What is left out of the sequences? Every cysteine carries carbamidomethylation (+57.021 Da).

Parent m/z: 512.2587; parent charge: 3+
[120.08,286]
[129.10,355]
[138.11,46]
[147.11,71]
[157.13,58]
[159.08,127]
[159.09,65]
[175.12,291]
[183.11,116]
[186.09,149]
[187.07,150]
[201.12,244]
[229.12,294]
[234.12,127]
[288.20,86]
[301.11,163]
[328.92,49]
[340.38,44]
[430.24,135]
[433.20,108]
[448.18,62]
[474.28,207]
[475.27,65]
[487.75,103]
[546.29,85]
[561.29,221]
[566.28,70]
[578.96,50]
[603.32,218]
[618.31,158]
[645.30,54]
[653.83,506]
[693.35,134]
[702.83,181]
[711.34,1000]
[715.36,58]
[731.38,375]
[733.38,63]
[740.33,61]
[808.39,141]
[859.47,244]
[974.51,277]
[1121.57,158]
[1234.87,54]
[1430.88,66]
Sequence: IDANFDKQEWLR - 99%
Precursor mass error: -2.2 ppm
Intensity explained: 75%
Taxon: Caenorhabditis elegans
Residues whose order the peaks leave open: none
Marked peaks: Imm-F at 120.08 | int DA-CO at 159.08 | Imm-W at 159.09 | y1 at 175.12 | int AN at 186.09 | int DA at 187.07 | a2 at 201.12 | b2 at 229.12 | y2 at 288.20 | int DAN at 301.11 | y6++ at 430.24 | int DANF at 448.18 | y3 at 474.28 | y7++ at 487.75 | y8++ at 561.29 | y4 at 603.32 | y9++ at 618.31 | y10++ at 653.83 | y11-NH3++ at 702.83 | y11++ at 711.34 | y5 at 731.38 | y6 at 859.47 | y7 at 974.51 | y8 at 1121.57

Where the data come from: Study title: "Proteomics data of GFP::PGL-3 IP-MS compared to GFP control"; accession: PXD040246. The biological material was derived from Caenorhabditis elegans. The sample: material: embryos; treatment: heat stress (26 °C); extract: GFP-Trap immunoprecipitation. The sample was digested using trypsin. Mass spectrometer Orbitrap Exploris 480, fragmentation HCD.